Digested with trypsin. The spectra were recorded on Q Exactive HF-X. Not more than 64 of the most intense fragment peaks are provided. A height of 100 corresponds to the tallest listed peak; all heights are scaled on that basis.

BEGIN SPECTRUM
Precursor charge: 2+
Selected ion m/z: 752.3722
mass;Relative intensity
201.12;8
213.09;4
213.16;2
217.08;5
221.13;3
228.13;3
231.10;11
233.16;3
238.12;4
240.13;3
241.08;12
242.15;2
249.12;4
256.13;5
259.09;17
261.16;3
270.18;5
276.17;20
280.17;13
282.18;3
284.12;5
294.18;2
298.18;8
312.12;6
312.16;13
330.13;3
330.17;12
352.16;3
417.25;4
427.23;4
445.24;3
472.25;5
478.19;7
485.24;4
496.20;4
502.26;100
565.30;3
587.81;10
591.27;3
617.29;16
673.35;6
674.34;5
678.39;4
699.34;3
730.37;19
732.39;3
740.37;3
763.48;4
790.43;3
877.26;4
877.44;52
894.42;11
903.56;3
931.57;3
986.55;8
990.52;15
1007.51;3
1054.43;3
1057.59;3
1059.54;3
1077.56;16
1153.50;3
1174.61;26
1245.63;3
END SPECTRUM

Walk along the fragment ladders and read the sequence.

Precursor: m/z 752.3722; charge: 2+; neutral mass: 1502.730 Da.

y series (read from the C-terminus; start 19.018, water plus a proton):
y2 276.17: +257.15 = a gap that may be E + K, or R + T (this step gives no order)
y4 502.26: +226.09 = a gap that may be E + P (this step gives no order)
y5 617.29: +115.03 = D
y6 730.37: +113.08 = L/I
y7 877.44: +147.07 = F
y8 990.52: +113.08 = L/I
y9 1077.56: +87.04 = S
y10 1174.61: +97.05 = P
y11 1245.63: +71.02 = A
Delta mass, final y ion to intact peptide (MH+): 258.11 = a stretch of undetermined residues

b ladder (N-terminus first), start = proton (1.007):
b2 259.09: +258.08 = perhaps E + E
b3 330.13: +71.04 = A

What the steps support is [258.08 Da]APSLFLD[226.09 Da][257.15 Da]; they leave the rest open. L is written for L/I.

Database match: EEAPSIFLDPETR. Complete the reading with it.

258.08 Da is EE, whose residues add up to 258.085.
226.09 Da is PE, whose residues add up to 226.095.
257.15 Da is TR, whose residues add up to 257.149.
Peptide mass: 1502.725 Da (calculated).

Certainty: very strong
What each peak is: 231.10 a2, 238.12 APS-H2O internal, 241.08 b2-H2O, 256.13 APS internal, 259.09 b2, 261.16 IF internal, 276.17 y2, 312.12 b3-H2O, 330.13 b3, 485.24 y4-NH3, 496.20 b5-H2O, 502.26 y4, 587.81 y10^2+, 617.29 y5, 673.35 PSIFLD internal, 730.37 y6, 877.44 y7, 990.52 y8, 1059.54 y9-H2O, 1077.56 y9, 1174.61 y10, 1245.63 y11